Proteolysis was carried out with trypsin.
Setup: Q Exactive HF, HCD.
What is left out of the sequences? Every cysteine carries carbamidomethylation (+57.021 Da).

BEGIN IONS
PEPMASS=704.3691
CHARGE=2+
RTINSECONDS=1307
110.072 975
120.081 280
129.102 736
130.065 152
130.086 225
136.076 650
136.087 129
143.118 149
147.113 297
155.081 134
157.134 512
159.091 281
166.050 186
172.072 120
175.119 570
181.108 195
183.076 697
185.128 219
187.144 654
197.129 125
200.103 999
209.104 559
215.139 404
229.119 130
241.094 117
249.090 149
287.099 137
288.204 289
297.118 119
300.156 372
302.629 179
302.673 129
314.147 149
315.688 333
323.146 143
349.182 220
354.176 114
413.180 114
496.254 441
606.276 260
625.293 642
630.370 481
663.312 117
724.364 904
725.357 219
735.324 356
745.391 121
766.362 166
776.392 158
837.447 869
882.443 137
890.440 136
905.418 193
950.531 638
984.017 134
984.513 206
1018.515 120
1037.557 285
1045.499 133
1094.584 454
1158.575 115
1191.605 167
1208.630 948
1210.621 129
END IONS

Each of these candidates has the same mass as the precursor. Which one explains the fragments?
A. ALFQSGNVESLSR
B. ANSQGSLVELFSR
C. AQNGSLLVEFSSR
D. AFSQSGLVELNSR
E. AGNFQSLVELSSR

Select C (AQNGSLLVEFSSR).

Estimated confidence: very high
Annotation:
F immonium	120.081
internal NG	172.072
y1	175.119
b2-NH3	183.076
b2	200.103
internal VE	229.119
b3-NH3	297.118
b3	314.147
y3	349.182
y6-NH3 2+	354.176
y4	496.254
y5	625.293
y6	724.364
y7	837.447
y8	950.531
y9	1037.557
y10	1094.584
y11-NH3	1191.605
y11	1208.630